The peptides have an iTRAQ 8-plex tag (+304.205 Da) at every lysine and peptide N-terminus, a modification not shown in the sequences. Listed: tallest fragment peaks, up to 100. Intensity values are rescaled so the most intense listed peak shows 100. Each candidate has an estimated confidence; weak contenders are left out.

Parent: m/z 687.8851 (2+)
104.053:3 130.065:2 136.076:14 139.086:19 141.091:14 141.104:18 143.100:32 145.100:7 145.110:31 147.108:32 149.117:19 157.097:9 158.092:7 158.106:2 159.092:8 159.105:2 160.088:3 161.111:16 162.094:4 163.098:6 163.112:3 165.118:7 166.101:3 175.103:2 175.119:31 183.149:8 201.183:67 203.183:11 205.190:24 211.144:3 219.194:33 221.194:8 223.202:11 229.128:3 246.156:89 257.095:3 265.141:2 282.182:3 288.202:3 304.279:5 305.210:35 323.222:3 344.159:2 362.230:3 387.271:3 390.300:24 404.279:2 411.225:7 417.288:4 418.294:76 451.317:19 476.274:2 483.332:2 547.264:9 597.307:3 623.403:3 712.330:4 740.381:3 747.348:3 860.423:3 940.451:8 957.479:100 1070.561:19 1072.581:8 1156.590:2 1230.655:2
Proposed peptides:
1. IPLAEWDAR 99%
Modified residues: only the fixed ones
Formula: C56[13C]7H99N16[15N]O17
Calculated mass: 1373.7610 Da
Bonds covered: 6 of 8
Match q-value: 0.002
Source protein: Mitochondrial-processing peptidase subunit beta (A0A3Q1EBC9)
Residues: 422-430
Assignments: 158.092: y1-NH3+ | 159.092: Imm-W | 175.119: y1+ | 229.128: y2-NH3+ | 246.156: y2+ | 282.182: int. PLA | 344.159: y3-NH3+ | 390.300: a1+ | 411.225: int. PLAE | 418.294: b1+ | 547.264: y4+ | 597.307: int. PLAEW | 712.330: int. PLAEWD | 747.348: y6+ | 860.423: y7+ | 940.451: y8-NH3+ | 957.479: y8+

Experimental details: This sample is of Acanthochromis polyacanthus origin. Conditions of this sample: material: whole brain; time: juvenile, 5 weeks old; extract: protein, tryptic peptides, SCX fractionated; mixed channels: control and elevated CO2 (short-term, long-term, inter-generational) for sensitive and tolerant parental phenotypes. Proteins were subjected to digestion with trypsin. Instrument = Q Exactive HF.